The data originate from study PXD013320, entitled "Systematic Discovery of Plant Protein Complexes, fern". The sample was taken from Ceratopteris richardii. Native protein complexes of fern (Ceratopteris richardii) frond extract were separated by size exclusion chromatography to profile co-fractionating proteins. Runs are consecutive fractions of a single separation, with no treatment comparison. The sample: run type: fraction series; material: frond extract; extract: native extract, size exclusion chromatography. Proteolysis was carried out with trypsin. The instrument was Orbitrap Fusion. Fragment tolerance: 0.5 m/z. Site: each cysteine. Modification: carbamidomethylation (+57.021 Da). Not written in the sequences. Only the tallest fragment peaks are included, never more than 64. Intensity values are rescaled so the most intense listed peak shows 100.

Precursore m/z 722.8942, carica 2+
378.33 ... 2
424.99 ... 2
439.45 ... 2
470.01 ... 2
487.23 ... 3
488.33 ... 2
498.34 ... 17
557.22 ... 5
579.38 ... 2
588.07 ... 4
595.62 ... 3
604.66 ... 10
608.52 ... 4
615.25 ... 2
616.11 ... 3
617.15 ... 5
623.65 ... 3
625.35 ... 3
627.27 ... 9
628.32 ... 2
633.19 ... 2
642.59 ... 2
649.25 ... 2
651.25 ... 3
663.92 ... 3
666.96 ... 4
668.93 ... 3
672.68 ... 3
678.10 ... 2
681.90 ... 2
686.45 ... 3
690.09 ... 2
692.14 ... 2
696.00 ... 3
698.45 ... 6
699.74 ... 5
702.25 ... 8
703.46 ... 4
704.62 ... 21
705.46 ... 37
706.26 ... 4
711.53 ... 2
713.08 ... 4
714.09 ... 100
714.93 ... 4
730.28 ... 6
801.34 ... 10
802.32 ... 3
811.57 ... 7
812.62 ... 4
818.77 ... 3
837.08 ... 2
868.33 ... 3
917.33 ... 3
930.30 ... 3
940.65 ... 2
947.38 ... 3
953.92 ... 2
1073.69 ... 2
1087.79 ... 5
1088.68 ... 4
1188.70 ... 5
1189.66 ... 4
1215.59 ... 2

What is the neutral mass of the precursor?
Neutral mass = 2 × (m/z − 1.00728) = 1443.774 Da.

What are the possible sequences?
QQTFELAEPLLR
Confidence: very strong, 99%

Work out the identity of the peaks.
487.23 b4-H2O, 498.34 y4, 627.27 y5, 628.32 y5 iso1, 698.45 y6, 714.09 p-H2O(2+), 730.28 b6-NH3, 801.34 b7-NH3, 802.32 b7-NH3 iso1, 811.57 y7, 812.62 y7 iso1, 940.65 y8, 947.38 b8, 1188.70 y10, 1189.66 y10 iso1

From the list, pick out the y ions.
y4, y5, y6, y7, y8 and y10.

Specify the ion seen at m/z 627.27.
That peak, m/z 627.27, is y5: the last 5 residues (EPLLR), charge 1+.

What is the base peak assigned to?
The peak at m/z 714.09 is the ion p-H2O(2+), which here means the whole peptide after loss of water.

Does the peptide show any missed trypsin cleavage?
It has none.